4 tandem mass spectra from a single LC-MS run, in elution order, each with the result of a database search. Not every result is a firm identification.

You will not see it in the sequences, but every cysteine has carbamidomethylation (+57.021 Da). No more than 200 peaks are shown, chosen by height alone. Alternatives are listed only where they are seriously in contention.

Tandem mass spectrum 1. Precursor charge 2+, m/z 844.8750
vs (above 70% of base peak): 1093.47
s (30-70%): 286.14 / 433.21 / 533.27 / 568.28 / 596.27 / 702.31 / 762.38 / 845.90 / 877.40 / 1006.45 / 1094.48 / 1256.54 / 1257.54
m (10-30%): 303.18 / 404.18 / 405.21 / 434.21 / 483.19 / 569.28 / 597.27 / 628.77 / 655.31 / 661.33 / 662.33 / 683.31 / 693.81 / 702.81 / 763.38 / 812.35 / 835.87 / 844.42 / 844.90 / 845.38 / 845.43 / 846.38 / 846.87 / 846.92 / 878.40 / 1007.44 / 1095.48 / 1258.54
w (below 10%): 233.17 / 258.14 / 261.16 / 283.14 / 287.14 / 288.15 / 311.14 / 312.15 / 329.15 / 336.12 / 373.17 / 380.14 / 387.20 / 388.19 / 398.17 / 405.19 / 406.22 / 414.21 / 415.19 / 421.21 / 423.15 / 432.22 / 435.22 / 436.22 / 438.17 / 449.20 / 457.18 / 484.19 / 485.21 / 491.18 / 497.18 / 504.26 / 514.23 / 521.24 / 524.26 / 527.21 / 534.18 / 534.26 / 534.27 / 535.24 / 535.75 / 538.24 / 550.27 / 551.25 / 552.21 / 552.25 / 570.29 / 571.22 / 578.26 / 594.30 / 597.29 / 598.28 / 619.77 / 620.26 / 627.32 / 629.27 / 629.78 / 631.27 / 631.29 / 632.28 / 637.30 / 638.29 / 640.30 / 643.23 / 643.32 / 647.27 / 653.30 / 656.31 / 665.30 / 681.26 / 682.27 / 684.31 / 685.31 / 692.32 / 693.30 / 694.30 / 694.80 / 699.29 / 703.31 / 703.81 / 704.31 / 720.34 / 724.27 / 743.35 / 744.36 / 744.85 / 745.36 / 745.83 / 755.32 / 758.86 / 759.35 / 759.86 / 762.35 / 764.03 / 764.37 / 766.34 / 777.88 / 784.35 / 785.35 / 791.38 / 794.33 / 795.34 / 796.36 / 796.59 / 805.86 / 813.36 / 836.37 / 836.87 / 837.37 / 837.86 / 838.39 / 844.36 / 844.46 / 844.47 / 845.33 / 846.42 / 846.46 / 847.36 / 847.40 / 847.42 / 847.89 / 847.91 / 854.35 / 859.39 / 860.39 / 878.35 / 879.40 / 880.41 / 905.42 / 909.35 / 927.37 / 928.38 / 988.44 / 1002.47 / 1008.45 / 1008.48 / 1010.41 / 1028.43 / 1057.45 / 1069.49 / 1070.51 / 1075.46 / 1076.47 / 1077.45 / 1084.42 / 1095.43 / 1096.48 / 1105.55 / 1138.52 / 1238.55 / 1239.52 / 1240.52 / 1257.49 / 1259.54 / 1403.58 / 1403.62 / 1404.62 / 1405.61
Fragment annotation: y2 +QR at 303.18; y3 +E at 432.22; y4 +T at 533.27; y5 +Q at 661.33; y6 +T at 762.38; y7 +D at 877.40; y8 +E at 1006.45; y10 +PH[+15.9949] at 1256.54; y10²⁺ at 628.77; y11 +F at 1403.62; y11²⁺ at 702.31; y12²⁺ +I at 758.86; b3 +GDI at 286.14; b4 +F at 433.21; b6 +PH[+15.9949] at 683.31; b7 +E at 812.35; b8 +D at 927.37; b9 +T at 1028.43; b12²⁺ +QTE at 693.81; y3-H2O at 414.21; y5-H2O at 643.32; y6-H2O at 744.36; y6-NH3 at 745.36; y7-H2O at 859.39; y7-NH3 at 860.39; y8-H2O at 988.44; y10-H2O at 1238.55; y10-H2O²⁺ at 619.77; y11-H2O²⁺ at 693.30; b4-H2O at 415.19; b6-H2O at 665.30; b7-H2O at 794.33; b9-H2O at 1010.41; b11-H2O at 1239.52; b11-H2O²⁺ at 620.26; a3 at 258.14; a4 at 405.21; precursor-H2O²⁺ at 835.87; int(IF-CO) at 233.17; int(IF) at 261.16; a4 13C at 406.22; b4 13C at 434.21; b4 13C2 at 435.22; b4 13C3 at 436.22; y4 13C at 534.27; y10²⁺ 13C at 629.27; y10²⁺ 13C2 at 629.78; y5 13C at 662.33; b6 13C at 684.31; b6 13C2 at 685.31; b12²⁺ 13C at 694.30; y11²⁺ 13C at 702.81; y11²⁺ 13C2 at 703.31; y6 13C at 763.38; y6 13C2 at 764.37; b7-H2O 13C at 795.34; b7 13C at 813.36; precursor-H2O²⁺ 13C at 836.37; precursor-H2O²⁺ 13C2 at 836.87; precursor-H2O²⁺ 13C3 at 837.37; y7 13C at 878.40; y7 13C2 at 879.40; b8 13C at 928.38; y8 13C at 1007.44; y8 13C2 at 1008.45; b11-H2O 13C at 1240.52; y10 13C at 1257.54; y10 13C2 at 1258.54; y10 13C3 at 1259.54; y11 13C at 1404.62; y11 13C2 at 1405.61
Match: GDIFPH[+15.9949]EDTQTEQR, 45% or GDIFH[+15.9949]PEDTQTEQR, 15% or GDIFHP[+15.9949]EDTQTEQR, 15%

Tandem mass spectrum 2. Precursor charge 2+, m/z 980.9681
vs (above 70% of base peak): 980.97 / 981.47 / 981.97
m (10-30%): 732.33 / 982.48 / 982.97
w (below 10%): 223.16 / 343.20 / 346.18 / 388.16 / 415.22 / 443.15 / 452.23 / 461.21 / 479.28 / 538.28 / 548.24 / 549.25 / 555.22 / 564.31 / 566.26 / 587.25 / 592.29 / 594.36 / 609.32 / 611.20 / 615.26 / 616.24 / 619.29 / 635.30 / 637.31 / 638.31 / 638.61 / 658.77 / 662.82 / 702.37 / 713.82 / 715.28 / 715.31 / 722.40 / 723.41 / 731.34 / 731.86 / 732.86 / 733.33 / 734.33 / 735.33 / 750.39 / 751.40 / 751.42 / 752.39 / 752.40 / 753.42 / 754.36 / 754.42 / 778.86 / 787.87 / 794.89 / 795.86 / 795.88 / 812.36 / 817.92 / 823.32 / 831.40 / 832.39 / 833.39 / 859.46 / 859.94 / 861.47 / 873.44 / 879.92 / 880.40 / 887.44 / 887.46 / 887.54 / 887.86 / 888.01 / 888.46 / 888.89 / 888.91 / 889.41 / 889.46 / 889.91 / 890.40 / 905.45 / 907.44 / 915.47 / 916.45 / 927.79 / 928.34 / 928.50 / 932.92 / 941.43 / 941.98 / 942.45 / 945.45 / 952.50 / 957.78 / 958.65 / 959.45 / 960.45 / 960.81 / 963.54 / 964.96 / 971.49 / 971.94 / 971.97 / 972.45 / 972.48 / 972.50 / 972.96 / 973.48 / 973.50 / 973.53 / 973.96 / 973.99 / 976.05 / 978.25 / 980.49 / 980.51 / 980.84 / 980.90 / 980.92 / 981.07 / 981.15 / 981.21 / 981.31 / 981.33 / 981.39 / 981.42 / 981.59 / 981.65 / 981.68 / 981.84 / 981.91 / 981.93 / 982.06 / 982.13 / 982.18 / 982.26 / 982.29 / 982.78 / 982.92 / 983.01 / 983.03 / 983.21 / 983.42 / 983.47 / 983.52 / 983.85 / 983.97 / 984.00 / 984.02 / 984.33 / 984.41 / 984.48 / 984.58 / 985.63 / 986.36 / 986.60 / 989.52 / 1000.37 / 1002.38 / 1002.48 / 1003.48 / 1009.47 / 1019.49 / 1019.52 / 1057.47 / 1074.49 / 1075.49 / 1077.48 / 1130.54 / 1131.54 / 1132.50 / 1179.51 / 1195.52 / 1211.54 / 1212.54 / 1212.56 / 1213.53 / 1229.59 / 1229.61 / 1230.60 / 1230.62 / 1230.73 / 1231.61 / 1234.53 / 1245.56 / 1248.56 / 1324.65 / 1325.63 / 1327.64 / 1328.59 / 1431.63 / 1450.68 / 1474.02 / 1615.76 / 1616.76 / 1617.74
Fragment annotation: y3 +GNR at 346.18; y4 +D at 461.21; y6 +SA at 619.29; y7 +P[+15.9949] at 732.33; y8 +V at 831.40; y9 +Q at 959.45; y10 +D at 1074.49; y11 +H at 1211.54; y12 +I at 1324.65; y12²⁺ at 662.82; y13²⁺ +H at 731.34; y14²⁺ +E at 795.86; y15²⁺ +W at 888.89; y16²⁺ +L at 945.45; b5 at 637.31; b6 +I at 750.39; b7 +H at 887.46; b8 +D at 1002.48; b9 +Q at 1130.54; b10 +V at 1229.61; b14 at 1615.76; y7-NH3 at 715.31; y9-H2O at 941.43; y10-NH3 at 1057.47; y15-H2O²⁺ at 879.92; y15-NH3²⁺ at 880.40; b10-NH3 at 1212.56; b11-NH3 at 1325.63; a5 at 609.32; a6 at 722.40; a7 at 859.46; precursor-H2O²⁺ at 971.97; precursor-NH3²⁺ at 972.45; precursor²⁺ at 980.97; b5 13C at 638.31; b6 13C at 751.40; b6 13C2 at 752.40; precursor-H2O²⁺ 13C at 972.48; b8 13C at 1003.48; y10 13C at 1075.49; b9 13C at 1131.54; y11 13C at 1212.54; b10 13C at 1230.62; b14 13C at 1616.76
Match: ALWEHIHDQVP[+15.9949]SADGNR, 55%

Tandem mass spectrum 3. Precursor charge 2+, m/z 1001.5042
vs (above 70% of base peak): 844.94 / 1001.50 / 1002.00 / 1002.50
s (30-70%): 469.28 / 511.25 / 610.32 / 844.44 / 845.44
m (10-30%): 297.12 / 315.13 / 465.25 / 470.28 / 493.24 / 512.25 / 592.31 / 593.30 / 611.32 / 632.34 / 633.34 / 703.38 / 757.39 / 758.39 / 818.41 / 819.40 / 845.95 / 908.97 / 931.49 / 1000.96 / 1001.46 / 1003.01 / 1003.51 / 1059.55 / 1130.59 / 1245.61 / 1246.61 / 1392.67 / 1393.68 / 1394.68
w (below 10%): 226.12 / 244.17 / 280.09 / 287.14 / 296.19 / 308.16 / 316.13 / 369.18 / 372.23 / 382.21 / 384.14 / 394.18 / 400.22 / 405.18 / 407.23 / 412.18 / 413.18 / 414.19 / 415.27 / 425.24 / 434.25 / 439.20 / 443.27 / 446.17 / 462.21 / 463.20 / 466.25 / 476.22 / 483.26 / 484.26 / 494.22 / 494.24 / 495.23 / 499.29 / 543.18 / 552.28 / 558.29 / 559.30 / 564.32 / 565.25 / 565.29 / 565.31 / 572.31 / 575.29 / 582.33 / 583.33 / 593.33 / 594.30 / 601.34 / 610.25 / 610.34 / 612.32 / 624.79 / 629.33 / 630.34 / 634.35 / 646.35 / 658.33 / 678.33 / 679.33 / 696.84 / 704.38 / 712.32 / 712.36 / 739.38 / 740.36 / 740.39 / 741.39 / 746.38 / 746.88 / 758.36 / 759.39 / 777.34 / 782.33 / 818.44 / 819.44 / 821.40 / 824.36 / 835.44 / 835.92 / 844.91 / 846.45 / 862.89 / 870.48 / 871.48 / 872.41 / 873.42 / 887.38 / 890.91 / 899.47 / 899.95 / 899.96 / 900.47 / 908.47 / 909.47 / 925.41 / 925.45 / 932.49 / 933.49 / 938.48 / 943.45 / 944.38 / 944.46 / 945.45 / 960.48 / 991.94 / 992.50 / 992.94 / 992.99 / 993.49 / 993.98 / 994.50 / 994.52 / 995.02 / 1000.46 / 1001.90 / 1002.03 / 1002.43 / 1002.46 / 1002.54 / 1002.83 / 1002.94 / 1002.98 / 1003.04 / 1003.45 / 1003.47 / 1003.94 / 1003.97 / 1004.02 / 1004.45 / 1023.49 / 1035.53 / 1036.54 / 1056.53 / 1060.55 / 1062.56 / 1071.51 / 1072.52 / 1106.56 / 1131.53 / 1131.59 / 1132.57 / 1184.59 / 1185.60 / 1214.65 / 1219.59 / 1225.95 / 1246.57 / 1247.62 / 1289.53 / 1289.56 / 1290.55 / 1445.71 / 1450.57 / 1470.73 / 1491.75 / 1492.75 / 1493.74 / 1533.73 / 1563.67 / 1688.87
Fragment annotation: nothing assigned
Match: no peptide assigned

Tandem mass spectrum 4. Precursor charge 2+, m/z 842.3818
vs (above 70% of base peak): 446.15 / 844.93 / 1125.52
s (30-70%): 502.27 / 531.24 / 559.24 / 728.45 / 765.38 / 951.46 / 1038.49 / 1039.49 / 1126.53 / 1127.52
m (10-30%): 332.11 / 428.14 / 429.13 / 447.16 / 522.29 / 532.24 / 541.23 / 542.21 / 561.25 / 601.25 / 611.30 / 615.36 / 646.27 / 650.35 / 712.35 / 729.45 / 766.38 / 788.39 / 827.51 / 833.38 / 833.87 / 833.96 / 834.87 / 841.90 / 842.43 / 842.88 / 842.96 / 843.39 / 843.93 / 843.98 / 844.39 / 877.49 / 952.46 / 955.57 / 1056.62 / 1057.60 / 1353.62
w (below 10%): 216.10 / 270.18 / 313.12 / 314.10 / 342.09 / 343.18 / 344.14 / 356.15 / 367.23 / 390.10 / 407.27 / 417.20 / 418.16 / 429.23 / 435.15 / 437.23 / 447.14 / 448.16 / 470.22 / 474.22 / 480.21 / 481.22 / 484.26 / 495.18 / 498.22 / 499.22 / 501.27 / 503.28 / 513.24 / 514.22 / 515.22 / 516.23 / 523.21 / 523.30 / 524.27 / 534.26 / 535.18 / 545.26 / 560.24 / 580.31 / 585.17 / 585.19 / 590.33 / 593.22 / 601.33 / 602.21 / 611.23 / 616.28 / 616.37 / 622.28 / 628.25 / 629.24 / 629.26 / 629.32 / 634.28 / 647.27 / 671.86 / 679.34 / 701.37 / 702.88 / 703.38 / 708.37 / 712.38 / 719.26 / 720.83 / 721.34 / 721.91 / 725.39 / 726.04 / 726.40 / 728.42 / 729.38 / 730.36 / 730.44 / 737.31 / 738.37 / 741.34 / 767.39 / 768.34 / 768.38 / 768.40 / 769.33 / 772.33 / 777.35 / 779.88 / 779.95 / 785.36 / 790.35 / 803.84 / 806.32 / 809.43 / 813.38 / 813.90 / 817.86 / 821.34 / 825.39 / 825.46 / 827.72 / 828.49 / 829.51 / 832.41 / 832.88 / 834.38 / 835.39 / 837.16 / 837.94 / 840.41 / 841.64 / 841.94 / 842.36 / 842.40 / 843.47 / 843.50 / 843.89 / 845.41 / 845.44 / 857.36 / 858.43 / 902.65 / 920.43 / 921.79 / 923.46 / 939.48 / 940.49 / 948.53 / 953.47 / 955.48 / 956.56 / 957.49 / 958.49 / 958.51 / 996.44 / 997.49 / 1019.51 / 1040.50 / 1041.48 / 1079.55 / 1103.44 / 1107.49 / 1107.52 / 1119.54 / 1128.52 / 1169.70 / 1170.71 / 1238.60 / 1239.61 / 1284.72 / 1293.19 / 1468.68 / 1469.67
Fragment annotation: y3 +FLK at 407.27; y4 +D at 522.29; y5 +Q at 650.35; y6 +D at 765.38; y7 +W at 951.46; y8 +S at 1038.49; y9 +S at 1125.52; y10 +I at 1238.60; y11 +D at 1353.62; y12 +N[+0.9840] at 1468.68; y13²⁺ +T at 785.36; b2 +NT at 216.10; b4 +N[+0.9840]D at 446.15; b5 +I at 559.24; b6 +S at 646.27; y9-H2O at 1107.52; y10-NH3²⁺ at 611.30; b3-H2O at 313.12; b3-NH3 at 314.10; b4-H2O at 428.14; b4-NH3 at 429.13; b5-H2O at 541.23; b5-NH3 at 542.21; b6-H2O at 628.25; b6-NH3 at 629.24; a5 at 531.24; precursor-H2O²⁺ at 833.38; precursor-NH3²⁺ at 833.87; int(TN[+0.9840]D) at 332.11; int(N[+0.9840]DI) at 344.14; b4 13C at 447.16; y4 13C at 523.30; b5 13C at 560.24; b6 13C at 647.27; y6 13C at 766.38; y6 13C2 at 767.39; y6 13C3 at 768.40; precursor-NH3²⁺ 13C at 834.38; y7 13C at 952.46; y7 13C2 at 953.47; y8 13C at 1039.49; y9 13C at 1126.53; y9 13C2 at 1127.52; y9 13C3 at 1128.52; y10 13C at 1239.61
Match: NTN[+0.9840]DISSWDQDFLK, 95%
Formula: C73H106N18O28
Precursor mass error: +3.9 ppm
Intensity explained: 45%

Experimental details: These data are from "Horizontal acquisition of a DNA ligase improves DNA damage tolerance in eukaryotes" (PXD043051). The analysed material came from Adineta vaga. Conditions of this sample: material: whole animal soluble protein extract. The digesting enzyme was trypsin. The data come from timsTOF Pro.